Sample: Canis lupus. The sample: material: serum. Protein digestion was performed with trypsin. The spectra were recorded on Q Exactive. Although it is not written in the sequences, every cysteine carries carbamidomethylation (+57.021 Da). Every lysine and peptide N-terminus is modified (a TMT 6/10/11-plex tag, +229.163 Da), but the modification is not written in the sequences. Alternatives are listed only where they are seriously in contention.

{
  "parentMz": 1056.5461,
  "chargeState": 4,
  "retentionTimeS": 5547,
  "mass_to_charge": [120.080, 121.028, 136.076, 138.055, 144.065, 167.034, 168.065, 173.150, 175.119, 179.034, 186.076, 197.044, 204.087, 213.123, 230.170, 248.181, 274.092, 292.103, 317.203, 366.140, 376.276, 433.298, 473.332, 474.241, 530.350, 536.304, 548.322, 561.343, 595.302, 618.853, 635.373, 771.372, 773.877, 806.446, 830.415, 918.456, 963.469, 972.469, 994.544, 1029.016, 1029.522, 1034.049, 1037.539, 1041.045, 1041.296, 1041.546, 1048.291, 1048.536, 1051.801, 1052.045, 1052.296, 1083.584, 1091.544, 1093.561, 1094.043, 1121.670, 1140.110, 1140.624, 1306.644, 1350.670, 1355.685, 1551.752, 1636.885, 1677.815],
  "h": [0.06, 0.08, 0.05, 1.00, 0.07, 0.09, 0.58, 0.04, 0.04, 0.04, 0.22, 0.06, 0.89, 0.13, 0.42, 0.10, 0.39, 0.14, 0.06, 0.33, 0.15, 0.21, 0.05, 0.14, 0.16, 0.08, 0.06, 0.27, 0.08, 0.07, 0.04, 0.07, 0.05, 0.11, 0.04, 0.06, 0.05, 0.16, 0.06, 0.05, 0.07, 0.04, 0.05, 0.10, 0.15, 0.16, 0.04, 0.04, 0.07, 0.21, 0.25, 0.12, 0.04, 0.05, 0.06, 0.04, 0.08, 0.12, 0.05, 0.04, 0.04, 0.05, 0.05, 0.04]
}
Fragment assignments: 376.28 (y1), 536.30 (y2), 635.37 (y3), 1121.67 (y5), 561.34 (y5++), 618.85 (y6++), 806.45 (y9++), 1083.58 (y15++), 1140.11 (y16++), 317.20 (b1), 918.46 (b6), 773.88 (b11++), 830.42 (b12++), 1029.52 (b16++), 1306.64 (b22++), 1551.75 (b26++), 1052.05 (p-H2O++++), 1052.30 (p-NH3++++), 120.08 (imm F), 230.17 (intact tag)
Matches:
1. SQCLAEVERDELP[+15.9949]GDLPSLAADFVEDKEVCK	very low, 35%
Neutral mass: 4222.155 Da